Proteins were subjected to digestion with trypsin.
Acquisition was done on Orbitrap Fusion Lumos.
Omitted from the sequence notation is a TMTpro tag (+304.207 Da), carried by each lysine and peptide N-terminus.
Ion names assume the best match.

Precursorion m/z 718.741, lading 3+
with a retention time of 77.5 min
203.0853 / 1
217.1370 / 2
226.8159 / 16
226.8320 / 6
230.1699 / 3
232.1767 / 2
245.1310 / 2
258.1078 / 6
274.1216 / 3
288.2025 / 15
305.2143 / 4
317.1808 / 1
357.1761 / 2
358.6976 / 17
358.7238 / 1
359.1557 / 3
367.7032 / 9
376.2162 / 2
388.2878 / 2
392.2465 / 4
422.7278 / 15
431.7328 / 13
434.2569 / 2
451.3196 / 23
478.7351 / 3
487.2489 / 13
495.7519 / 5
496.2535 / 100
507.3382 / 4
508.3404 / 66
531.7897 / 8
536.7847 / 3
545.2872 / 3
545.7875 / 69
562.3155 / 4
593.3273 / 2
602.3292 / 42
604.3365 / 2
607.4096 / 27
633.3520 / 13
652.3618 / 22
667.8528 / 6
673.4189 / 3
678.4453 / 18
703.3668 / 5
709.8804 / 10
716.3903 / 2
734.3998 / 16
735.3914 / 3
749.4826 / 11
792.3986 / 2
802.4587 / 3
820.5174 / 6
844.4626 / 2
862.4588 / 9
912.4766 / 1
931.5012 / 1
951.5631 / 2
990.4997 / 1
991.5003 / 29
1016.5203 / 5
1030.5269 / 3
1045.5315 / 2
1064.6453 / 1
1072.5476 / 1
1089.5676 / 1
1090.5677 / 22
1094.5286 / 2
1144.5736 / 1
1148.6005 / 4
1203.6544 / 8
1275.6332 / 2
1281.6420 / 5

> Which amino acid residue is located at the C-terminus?
K, that is, lysine.

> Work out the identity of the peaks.
* 451.32 = y1
* 508.34 = y2
* 607.41 = y3
* 678.45 = y4
* 749.48 = y5
* 820.52 = y6
* 951.56 = y7
* 1064.65 = y8
* 434.26 = b1
* 562.32 = b2
* 633.35 = b3
* 734.40 = b4
* 862.46 = b5
* 991.50 = b6
* 1090.57 = b7
* 1203.65 = b8
* 545.29 = b2-NH3
* 716.39 = b4-H2O
* 274.12 = internal MAA
* 357.18 = internal QEV
* 359.16 = internal TQE
* 305.21 = whole tag

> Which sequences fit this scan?
EQATQEVLMAAAVGK [confident]

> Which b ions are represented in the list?
b1, b2, b3, b4, b5, b6, b7 and b8.

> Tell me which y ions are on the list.
y1, y2, y3, y4, y5, y6, y7 and y8.

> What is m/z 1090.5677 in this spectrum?
m/z 1090.5677 is due to b7, that is, the first 7 residues (EQATQEV), charge 1+.